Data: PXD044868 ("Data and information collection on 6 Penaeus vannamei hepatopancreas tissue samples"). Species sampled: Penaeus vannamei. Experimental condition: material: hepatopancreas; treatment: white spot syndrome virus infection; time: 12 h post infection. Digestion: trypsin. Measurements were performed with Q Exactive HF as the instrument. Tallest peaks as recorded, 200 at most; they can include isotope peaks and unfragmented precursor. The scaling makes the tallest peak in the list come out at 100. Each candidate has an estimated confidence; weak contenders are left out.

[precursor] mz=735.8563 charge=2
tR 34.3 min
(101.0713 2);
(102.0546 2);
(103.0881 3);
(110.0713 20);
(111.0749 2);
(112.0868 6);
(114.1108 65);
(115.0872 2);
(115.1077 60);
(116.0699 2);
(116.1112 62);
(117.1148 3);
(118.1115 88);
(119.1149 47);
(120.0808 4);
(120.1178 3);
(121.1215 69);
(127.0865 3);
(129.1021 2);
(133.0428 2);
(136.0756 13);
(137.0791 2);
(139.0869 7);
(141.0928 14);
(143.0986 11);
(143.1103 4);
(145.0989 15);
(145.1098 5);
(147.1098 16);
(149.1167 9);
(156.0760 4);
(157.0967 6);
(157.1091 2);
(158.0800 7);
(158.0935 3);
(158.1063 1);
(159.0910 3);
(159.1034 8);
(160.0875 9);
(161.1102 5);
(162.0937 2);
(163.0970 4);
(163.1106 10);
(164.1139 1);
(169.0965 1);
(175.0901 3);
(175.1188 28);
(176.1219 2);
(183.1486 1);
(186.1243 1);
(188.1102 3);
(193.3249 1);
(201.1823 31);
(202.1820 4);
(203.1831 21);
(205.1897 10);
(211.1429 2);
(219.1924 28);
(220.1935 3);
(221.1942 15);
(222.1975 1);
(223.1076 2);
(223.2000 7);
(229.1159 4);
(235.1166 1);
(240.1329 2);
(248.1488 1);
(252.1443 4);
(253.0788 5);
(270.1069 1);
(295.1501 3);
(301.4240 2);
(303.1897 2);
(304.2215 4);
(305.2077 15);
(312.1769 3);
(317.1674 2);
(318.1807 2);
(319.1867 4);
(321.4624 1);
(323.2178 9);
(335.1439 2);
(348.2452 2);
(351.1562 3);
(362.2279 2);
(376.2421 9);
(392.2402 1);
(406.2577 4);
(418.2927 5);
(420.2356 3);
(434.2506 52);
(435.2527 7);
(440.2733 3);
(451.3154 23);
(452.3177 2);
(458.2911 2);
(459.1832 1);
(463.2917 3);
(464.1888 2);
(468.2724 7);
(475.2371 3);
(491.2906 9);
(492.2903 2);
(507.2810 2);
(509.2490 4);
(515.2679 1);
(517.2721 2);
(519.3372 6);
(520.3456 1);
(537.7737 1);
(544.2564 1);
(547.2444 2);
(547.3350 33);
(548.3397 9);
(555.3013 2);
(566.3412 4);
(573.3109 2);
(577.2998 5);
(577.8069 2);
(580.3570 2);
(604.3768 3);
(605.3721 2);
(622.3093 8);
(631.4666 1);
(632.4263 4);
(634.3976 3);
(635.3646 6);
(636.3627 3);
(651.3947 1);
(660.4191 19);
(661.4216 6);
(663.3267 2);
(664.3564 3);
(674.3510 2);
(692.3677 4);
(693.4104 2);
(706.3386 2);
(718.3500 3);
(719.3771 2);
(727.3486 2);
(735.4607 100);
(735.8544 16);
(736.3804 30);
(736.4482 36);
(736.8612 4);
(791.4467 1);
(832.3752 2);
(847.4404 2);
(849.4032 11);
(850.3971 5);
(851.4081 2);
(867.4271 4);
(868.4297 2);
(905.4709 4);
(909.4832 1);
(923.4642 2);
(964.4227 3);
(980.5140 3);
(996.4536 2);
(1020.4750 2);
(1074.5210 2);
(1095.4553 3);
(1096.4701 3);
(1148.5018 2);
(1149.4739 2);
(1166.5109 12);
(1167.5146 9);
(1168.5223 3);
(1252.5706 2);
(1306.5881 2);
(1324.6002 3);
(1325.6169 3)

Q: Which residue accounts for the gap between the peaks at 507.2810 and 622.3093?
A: That is a gap of 115.0283, so it matches aspartate (D) (residue mass 115.0269).

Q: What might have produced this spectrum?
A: [+304.2054]-AMDWTSYHR
How sure: 99%

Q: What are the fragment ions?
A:
ion	m/z
immonium H	110.0713
immonium H 13C	111.0749
immonium R-NH3	112.0868
reporter	114.1108
reporter	115.1077
reporter	116.1112
reporter	117.1148
reporter	118.1115
reporter	119.1149
reporter	120.1178
reporter	121.1215
immonium Y	136.0756
immonium Y 13C	137.0791
y1-H2O	157.1091
y1-NH3	158.0935
immonium W	159.0910
y1	175.1188
y1 13C	176.1219
y2-NH3	295.1501
y2	312.1769
b1	376.2421
y3	475.2371
b2	507.2810
y4-H2O	544.2564
b3	622.3093
y5	663.3267
p-NH3++	727.3486
p++	735.8544
y6-NH3	832.3752
y6	849.4032
y7	964.4227
b6	996.4536
y8	1095.4553

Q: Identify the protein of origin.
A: Zinc carboxypeptidase A 1 (C7M84_024972, A0A423TZK7), residues 116 to 124.

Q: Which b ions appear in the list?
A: b1, b2, b3 and b6.

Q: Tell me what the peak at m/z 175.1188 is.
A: Ion y1 is the peak at m/z 175.1188: the last residue (R), charge 1+.